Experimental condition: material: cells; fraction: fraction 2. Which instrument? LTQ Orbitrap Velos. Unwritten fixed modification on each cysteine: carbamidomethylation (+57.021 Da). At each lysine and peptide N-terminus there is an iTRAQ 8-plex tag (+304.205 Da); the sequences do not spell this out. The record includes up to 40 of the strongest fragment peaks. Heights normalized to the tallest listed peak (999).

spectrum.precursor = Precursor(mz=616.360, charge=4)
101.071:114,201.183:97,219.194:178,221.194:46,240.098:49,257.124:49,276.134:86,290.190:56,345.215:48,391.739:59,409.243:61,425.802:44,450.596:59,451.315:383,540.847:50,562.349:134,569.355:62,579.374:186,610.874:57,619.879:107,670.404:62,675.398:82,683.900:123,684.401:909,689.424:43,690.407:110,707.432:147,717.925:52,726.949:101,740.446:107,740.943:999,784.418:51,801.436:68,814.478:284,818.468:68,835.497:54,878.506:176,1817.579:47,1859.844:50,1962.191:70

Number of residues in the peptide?
Residues: 13.

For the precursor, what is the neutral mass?
It comes to 2461.411 Da, via (m/z − 1.00728) × 4.

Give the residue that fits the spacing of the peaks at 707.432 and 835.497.
Measured gap 128.065 versus residue mass 128.059: a match to glutamine (Q).

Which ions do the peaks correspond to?
ion	m/z
y1 +K	451.315
y2 +Q	579.374
y2 2+	290.190
y3 +Q	707.432
y4 +Q	835.497
b2 2+ +LK	425.802
b4 2+ +TE	540.847
b5 2+ +G	569.355
b6 2+ +T	619.879
b7 2+ +E	684.401
b8 2+ +L	740.943
b9 2+ +F	814.478
b10 2+ +Q	878.506
y2-NH3	562.349
y3-H2O	689.424
y3-NH3	690.407
y4-NH3	818.468
b6-H2O 2+	610.874
b7-H2O 2+	675.398
QQ internal	257.124
FQ internal	276.134
imm Q	101.071

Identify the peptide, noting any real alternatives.
LKTEGTELFQQQK [high]

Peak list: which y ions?
y1, y2, y3 and y4.

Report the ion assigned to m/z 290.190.
m/z 290.190 is y2 2+: the last 2 residues (QK), charge 2+.

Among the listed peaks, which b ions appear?
b2, b4, b5, b6, b7, b8, b9 and b10.